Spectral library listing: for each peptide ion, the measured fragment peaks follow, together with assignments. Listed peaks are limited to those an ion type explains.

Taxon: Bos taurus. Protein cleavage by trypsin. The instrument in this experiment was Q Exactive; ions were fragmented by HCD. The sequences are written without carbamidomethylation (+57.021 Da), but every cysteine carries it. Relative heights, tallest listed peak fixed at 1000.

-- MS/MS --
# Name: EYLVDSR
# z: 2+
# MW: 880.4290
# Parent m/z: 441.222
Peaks
262.151|1000 y(2),
377.177|678 y(3),
476.246|508 y(4),
589.330|498 y(5),
265.118|426 a(2),
175.119|270 y(1),
388.188|127 b(3)-H2O,
293.113|126 b(2),
275.103|60 b(2)-H2O,
158.092|52 y(1)-NH3
Match probability: 99%

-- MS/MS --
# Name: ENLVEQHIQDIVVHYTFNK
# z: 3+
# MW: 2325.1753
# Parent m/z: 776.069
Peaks
244.093|1000 b(2),
770.396|905 parent-NH3³⁺,
936.478|768 y(15)²⁺ isotope,
809.392|715 y(6),
357.177|712 b(3),
985.510|634 y(16)²⁺,
908.461|590 y(7),
935.977|584 y(15)²⁺,
770.062|551 parent-H2O³⁺,
672.333|529 y(5),
339.166|512 b(3)-H2O,
226.082|504 b(2)-H2O,
927.479|436 y(15)-H2O²⁺ isotope,
807.429|401 y(13)²⁺,
1007.532|363 y(8),
509.272|337 y(4),
1042.055|330 y(17)²⁺,
862.947|319 y(14)-NH3²⁺,
1188.564|316 b(10)-H2O,
405.201|310 y(6)²⁺,
926.982|291 y(15)-H2O²⁺,
438.235|258 b(4)-H2O,
147.113|256 y(1),
560.813|238 y(9)²⁺,
261.156|230 y(2),
454.735|225 y(7)²⁺,
1206.582|222 b(10),
1363.707|221 y(11),
1235.653|209 y(10),
850.408|204 b(7),
963.495|197 b(8),
201.123|192 internal-VE-CO,
229.118|188 internal-VE,
871.453|182 y(14)²⁺,
395.166|178 internal-EQH,
408.228|149 y(3),
862.452|146 y(14)-H2O²⁺
Match probability: 99%

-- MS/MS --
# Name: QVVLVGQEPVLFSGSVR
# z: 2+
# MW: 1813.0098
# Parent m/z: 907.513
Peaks
1275.671|1000 y(12),
961.544|607 y(9),
1374.742|361 y(13),
440.285|312 b(4),
327.202|291 b(3),
1487.816|259 y(14),
228.134|241 b(2),
1090.587|233 y(10),
898.503|199 parent-H2O²⁺,
200.139|198 a(2),
1218.637|176 y(11),
423.262|160 b(4)-NH3,
233.165|146 internal-LF-CO,
505.272|137 y(5),
1586.875|111 y(15),
422.277|109 b(4)-H2O,
309.192|108 b(3)-H2O,
175.119|103 y(1),
539.354|97 b(5),
652.339|94 y(6),
765.430|91 y(7),
1357.705|84 y(13)-NH3,
261.158|82 internal-LF,
310.176|81 b(3)-NH3,
187.107|72 internal-SV
Match probability: 99%

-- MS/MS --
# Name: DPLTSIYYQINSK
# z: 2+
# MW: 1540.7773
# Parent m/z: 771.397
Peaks
915.460|1000 y(7),
1216.627|856 y(10),
1115.571|765 y(9),
213.087|595 b(2),
326.171|577 b(3),
147.113|567 y(1),
752.393|360 y(6),
427.220|341 b(4),
1028.530|335 y(8),
762.383|319 parent-H2O²⁺,
348.188|290 y(3),
609.324|282 b(6)-H2O,
185.092|270 a(2),
409.209|247 b(4)-H2O,
589.329|234 y(5)
Match probability: 99%

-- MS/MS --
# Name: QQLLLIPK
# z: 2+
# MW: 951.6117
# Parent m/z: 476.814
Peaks
244.166|1000 y(2),
467.811|301 parent-H2O²⁺,
147.113|274 y(1),
353.181|259 b(3)-NH3,
240.098|181 b(2)-NH3,
226.155|178 y(2)-H2O,
696.500|150 y(6),
691.447|142 b(6)-H2O,
357.249|141 y(3),
466.266|118 b(4)-NH3,
583.420|115 y(5),
340.258|103 internal-LLL,
465.282|86 b(4)-H2O,
579.358|79 b(5)-NH3,
239.114|70 b(2)-H2O,
470.333|61 y(4),
257.123|50 b(2)
Match probability: 99%